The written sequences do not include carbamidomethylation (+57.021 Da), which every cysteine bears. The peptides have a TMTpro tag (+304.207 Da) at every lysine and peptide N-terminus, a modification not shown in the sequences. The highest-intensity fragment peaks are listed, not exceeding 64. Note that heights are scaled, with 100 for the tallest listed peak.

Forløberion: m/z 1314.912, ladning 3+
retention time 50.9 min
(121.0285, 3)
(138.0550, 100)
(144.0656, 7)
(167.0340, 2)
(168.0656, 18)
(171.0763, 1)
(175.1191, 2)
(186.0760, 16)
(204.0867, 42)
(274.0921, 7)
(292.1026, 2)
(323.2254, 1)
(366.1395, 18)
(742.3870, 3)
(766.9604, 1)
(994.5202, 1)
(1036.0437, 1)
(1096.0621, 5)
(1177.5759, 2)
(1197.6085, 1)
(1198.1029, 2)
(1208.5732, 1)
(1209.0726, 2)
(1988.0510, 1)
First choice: unknown
Neutral mass: 3941.714 Da

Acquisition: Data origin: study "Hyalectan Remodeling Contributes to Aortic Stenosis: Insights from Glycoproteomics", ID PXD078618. The biological source of the sample is Homo sapiens. Sample conditions: material: aortic valve leaflet; extract: guanidine HCl extract, glycopeptide enriched (HILIC-Z); multiplexed groups: control valve, noncalcified and calcified regions of diseased valve, pooled reference. Proteolytic enzyme: trypsin. Instrument: Orbitrap Ascend, HCD.